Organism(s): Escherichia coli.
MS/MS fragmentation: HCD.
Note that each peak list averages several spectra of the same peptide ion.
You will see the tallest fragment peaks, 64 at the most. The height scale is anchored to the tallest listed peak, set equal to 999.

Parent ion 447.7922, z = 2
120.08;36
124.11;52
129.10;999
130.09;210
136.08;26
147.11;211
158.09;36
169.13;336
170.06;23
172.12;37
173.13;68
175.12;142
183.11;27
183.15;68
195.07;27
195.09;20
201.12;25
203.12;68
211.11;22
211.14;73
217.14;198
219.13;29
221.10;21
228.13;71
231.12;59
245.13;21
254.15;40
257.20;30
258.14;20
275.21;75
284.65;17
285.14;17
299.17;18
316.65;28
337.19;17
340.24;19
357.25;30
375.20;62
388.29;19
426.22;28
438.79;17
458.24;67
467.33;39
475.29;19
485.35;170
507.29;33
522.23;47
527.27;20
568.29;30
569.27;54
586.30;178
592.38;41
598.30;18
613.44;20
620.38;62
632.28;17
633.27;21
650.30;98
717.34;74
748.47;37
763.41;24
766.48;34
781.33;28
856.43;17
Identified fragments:
  147.11 y1 +K
  275.21 y2 +K
  388.29 y3 +L
  485.35 y4 +P
  613.44 y5 +K
  507.29 b5
  254.15 b5 2+
  620.38 b6 +L
  748.47 b7 +K
  129.10 y1-H2O
  130.09 y1-NH3
  257.20 y2-H2O
  467.33 y4-H2O
  592.38 a6
  438.79 prec-H2O 2+
Proposed sequence: Q[Gln->pyro-Glu]GIKPLKK (0.99)
Formula: C42H75N11O10; Explained intensity: 45%; Bond coverage: 5 of 7; Protein match: DNA polymerase I (polA, P00582); Position in protein: 594-601; Protein's organism: Escherichia coli; Stretches of unproven order: Q1-I3